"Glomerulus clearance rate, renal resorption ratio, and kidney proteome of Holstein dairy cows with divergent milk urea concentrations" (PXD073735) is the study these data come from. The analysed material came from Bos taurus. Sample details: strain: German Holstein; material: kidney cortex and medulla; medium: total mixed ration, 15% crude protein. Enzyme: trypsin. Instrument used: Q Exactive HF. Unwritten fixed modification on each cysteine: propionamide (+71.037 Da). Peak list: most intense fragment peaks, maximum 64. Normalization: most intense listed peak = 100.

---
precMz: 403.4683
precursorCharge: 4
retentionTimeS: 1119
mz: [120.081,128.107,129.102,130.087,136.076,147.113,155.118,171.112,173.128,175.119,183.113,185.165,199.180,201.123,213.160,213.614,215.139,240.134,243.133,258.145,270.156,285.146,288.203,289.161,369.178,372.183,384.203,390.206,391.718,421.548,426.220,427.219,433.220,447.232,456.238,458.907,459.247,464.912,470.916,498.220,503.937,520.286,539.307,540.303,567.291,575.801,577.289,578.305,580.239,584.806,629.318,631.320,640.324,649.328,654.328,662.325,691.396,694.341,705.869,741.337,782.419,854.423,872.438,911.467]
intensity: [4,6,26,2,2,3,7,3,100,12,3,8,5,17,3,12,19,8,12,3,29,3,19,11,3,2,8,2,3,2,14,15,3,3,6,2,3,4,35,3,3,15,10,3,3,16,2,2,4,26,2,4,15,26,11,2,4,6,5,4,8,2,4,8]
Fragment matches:
a2 173.13
y1 175.12
b2-18 183.11
int(VL-28) 185.17
b2 201.12
int(VL) 213.16
y3(2+) 213.61
int(LE-28) 215.14
int(EK-18) 240.13
int(LE) 243.13
int(EK) 258.15
y4(2+) 270.16
y2 289.16
y9(3+) 390.21
y6(2+) 391.72
y3 426.22
y10(3+) 433.22
y7-18(2+) 447.23
y7(2+) 456.24
y11(3+) 470.92
y12(3+) 503.94
y8(2+) 520.29
y4 539.31
y9-18(2+) 575.80
y9(2+) 584.81
y10-18(2+) 640.32
y10(2+) 649.33
y5 654.33
y11(2+) 705.87
y6 782.42
y7 911.47
Leading candidate: TVLEEKEKDLHNR
Est. probability: 0.99
PTMs: none; Chemical formula: C68H115N21O24; Monoisotopic mass: 1609.8424 Da; Explained intensity: 73%; Bonds covered: 12 of 12; Protein match: Kinectin 1 (KTN1, A0AAA9SFW6); Species: Bos taurus; Measured neutral mass: 1609.844 Da; Residues the ladder does not order: none